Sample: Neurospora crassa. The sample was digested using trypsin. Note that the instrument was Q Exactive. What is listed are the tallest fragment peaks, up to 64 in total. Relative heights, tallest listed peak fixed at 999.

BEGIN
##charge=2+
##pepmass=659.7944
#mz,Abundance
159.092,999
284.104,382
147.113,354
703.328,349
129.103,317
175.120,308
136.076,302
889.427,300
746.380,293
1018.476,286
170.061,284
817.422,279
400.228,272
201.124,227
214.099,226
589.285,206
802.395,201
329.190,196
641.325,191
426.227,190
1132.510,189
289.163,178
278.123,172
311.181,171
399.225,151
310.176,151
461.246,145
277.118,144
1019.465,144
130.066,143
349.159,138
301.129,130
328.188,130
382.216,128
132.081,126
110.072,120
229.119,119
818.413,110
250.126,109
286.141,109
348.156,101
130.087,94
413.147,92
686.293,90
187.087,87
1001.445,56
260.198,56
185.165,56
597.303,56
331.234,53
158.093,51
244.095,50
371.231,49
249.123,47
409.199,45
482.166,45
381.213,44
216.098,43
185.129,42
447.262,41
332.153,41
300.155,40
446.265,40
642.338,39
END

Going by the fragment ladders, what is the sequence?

For the precursor at m/z 659.7944 in charge state 2+, the neutral mass is 1317.574 Da.

The y ions, taken from the C-terminus, build up from water plus a proton (19.018):
y1 175.120: +156.102 = R
y2 289.163: +114.043 = N
y3 426.227: +137.064 = H
y4 589.285: +163.058 = Y
y5 703.328: +114.043 = N
y6 802.395: +99.067 = V
y7 889.427: +87.032 = S
y8 1018.476: +129.049 = E
y9 1132.510: +114.034 = N
Spacing between the final y ion and MH+: 186.07 = W

For the matched peptide, WNESVNYHNR, the calculated mass is 1317.585 Da.

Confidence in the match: 0.99
Fragment annotation: 175.120 = y1, 289.163 = y2, 426.227 = y3, 589.285 = y4, 703.328 = y5, 802.395 = y6, 889.427 = y7, 1018.476 = y8, 1132.510 = y9, 301.129 = b2, 158.093 = y1-NH3, 409.199 = y3-NH3, 686.293 = y5-NH3, 1001.445 = y8-NH3, 284.104 = b2-NH3, 413.147 = b3-NH3, 216.098 = int. NE-CO, 244.095 = int. NE, 110.072 = immonium H, 136.076 = immonium Y, 159.092 = immonium W